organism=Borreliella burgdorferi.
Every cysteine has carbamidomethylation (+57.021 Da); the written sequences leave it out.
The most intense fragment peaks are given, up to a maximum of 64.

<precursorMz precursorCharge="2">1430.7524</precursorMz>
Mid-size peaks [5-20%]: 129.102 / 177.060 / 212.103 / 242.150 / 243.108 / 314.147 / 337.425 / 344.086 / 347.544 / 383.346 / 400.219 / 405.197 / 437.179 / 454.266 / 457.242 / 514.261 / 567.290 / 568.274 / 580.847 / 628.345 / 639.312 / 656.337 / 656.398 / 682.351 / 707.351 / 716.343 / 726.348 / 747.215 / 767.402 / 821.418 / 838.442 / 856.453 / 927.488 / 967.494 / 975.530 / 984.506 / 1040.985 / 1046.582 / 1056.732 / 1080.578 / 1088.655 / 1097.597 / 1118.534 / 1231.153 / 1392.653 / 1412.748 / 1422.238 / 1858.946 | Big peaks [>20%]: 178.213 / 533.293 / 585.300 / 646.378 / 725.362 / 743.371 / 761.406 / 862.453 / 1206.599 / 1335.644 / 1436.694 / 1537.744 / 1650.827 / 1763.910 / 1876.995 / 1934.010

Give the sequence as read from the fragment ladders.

Charge 2+ and m/z 1430.7524 put the neutral mass of the precursor at 2859.490 Da.

y series, reading in from the C-terminus, initial value water plus a proton (19.018):
y? 405.197: +386.179 = a stretch of undetermined residues
y? 533.293: +128.096 = K
y? 646.378: +113.085 = L/I
y? 761.406: +115.028 = D
y? 862.453: +101.047 = T
y? 975.530: +113.077 = L/I
y? 1046.582: +71.052 = A
y? 1206.599: +160.017 = C(+57.02)
y? 1335.644: +129.045 = E
y? 1436.694: +101.050 = T
y? 1537.744: +101.050 = T
y? 1650.827: +113.083 = L/I
y? 1763.910: +113.083 = L/I
y? 1876.995: +113.085 = L/I
y? 1934.010: +57.015 = G
Between the last y ion and the whole peptide (MH+): 926.49 = a stretch of undetermined residues

b series, read from the N-terminus, beginning at a proton (1.007):
b? 400.219: +399.212 = a stretch of undetermined residues
b? 514.261: +114.042 = N
b? 585.300: +71.039 = A
b? 656.337: +71.037 = A
b? 743.371: +87.034 = S
b? 856.453: +113.082 = L/I
b? 927.488: +71.035 = A
b? 984.506: +57.018 = G
b? 1097.597: +113.091 = L/I

These singly charged ions give only part of the sequence: (399.212 Da)NAASLAGLLLTTECALTDLK(386.179 Da). L is written for L/I.

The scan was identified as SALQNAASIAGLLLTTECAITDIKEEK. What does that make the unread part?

399.212: SALQ, 399.212 by calculation
386.179: EEK, 386.180 by calculation
Whole peptide: calculated 2859.490 Da, measured 2859.490.

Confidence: 99%
Peaks accounted for: 129.10 [y1-H2O], 242.15 [internal-LQ], 243.11 [internal-QN], 314.15 [internal-QNA], 400.22 [b4], 405.20 [y3], 514.26 [b5], 533.29 [y4], 567.29 [b6-H2O], 568.27 [b6-NH3], 585.30 [b6], 628.35 [a7], 639.31 [b7-NH3], 646.38 [y5], 656.34 [b7], 725.36 [b8-H2O], 726.35 [b8-NH3], 743.37 [b8], 761.41 [y6], 838.44 [b9-H2O], 856.45 [b9], 862.45 [y7], 927.49 [b10], 975.53 [y8], 984.51 [b11], 1046.58 [y9], 1080.58 [b12-NH3], 1097.60 [b12], 1206.60 [y10], 1231.15 [y23++], 1335.64 [y11], 1422.24 [prec-NH3++], 1436.69 [y12], 1537.74 [y13], 1650.83 [y14], 1763.91 [y15], 1877.00 [y16], 1934.01 [y17]